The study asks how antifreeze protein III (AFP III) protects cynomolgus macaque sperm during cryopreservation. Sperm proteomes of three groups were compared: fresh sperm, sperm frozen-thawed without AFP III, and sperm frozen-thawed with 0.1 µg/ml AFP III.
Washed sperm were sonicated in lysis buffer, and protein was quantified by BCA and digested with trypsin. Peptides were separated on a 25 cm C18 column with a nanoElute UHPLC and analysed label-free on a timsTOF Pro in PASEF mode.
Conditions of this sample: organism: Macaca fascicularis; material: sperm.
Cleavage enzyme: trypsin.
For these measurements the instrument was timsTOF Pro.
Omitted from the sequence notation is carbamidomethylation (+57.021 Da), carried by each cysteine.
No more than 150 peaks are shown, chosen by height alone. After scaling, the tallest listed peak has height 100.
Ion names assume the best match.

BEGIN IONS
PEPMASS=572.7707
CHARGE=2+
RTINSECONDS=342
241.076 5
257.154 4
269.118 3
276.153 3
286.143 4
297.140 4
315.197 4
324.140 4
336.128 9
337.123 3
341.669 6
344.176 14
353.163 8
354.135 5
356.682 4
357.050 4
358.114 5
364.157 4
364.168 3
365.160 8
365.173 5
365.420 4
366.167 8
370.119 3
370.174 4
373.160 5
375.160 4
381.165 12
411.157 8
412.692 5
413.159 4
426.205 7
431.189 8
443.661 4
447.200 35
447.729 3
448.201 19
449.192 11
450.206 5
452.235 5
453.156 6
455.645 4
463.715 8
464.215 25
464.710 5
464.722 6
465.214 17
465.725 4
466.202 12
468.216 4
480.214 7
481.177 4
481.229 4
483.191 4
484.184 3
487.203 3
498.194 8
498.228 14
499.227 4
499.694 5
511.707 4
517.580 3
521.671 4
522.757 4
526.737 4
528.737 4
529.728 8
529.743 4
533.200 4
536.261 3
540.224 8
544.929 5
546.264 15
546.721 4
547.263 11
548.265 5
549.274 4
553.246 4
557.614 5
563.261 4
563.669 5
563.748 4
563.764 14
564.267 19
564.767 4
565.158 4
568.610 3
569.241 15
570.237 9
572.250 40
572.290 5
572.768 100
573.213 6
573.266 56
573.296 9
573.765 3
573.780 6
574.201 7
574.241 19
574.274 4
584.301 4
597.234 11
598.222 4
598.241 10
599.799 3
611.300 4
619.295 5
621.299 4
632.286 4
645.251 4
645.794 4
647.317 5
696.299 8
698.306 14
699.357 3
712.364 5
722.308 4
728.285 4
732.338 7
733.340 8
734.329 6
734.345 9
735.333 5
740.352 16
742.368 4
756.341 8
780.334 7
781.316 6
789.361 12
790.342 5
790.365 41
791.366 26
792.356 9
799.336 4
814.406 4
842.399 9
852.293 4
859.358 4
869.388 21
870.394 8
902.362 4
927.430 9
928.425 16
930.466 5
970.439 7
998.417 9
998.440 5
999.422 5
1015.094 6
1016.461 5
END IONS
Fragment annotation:
276.15  y2
647.32  y5
498.23  b4
611.30  b5
740.35  b6
869.39  b7
998.44  b8
373.16  y6-17^2
269.12  b2-17
480.21  b4-18
426.21  b7-18^2
970.44  a8
563.76  precursor-18^2
564.27  precursor-17^2
499.23  b4+i
564.77  precursor-17^2+i
870.39  b7+i
Leading candidate: ERPDLEEEK
Match confidence: 0.40
Runners-up: anything else (0.60)
Measured neutral mass: 1143.527 Da